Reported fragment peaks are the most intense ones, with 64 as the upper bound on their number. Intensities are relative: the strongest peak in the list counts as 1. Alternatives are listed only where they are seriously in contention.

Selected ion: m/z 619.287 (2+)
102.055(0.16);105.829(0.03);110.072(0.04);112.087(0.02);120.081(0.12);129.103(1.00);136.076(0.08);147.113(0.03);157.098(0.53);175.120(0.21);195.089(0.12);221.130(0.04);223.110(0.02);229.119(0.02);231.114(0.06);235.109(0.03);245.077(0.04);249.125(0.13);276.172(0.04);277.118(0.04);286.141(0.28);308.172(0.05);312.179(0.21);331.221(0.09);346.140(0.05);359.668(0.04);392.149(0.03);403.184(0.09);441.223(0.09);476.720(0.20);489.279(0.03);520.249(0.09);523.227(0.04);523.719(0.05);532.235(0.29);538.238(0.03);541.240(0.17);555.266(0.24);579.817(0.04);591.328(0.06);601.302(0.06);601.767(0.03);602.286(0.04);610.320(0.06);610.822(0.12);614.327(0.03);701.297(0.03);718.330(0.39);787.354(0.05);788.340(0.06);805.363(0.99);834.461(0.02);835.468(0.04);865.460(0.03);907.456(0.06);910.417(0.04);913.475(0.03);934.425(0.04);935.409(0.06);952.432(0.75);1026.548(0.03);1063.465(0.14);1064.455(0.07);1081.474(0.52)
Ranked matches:
1) GVEFSYNEHR (0.99)
Modifications: none | Molecular formula: C54H76N16O18 | Calculated mass: 1236.5523 Da | Cleavages seen: 8 of 9 | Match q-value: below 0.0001 | Protein's organism: Nitratidesulfovibrio vulgaris | Order taken from the database: G1-V2
Labelled peaks:
y1: 175.12
y2: 312.18
y3: 441.22
y4: 555.27
y5: 718.33
y5++: 359.67
y6: 805.36
y6++: 403.18
y7: 952.43
y7++: 476.72
y8: 1081.47
y8++: 541.24
b2: 157.10
b3: 286.14
b9++: 532.24
y4-NH3: 538.24
y5-NH3: 701.30
y6-H2O: 787.35
y6-NH3: 788.34
y7-H2O: 934.43
y7-NH3: 935.41
y8-NH3: 1064.46
b9-H2O++: 523.23
b9-NH3++: 523.72
a2: 129.10
int VE: 229.12
int FS: 235.11
int EF-CO: 249.13
int EF: 277.12
imm E: 102.06
imm H: 110.07
imm R-NH3: 112.09
imm F: 120.08
imm Y: 136.08

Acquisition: The study covers Nitratidesulfovibrio vulgaris str. Hildenborough and Methanococcus maripaludis S2. Conditions of this sample: material: whole cells; medium: CCMA medium, anaerobic, 37 °C; time: stationary phase. The enzyme used for digestion was trypsin. Which instrument and fragmentation? Orbitrap Exploris 480 and HCD.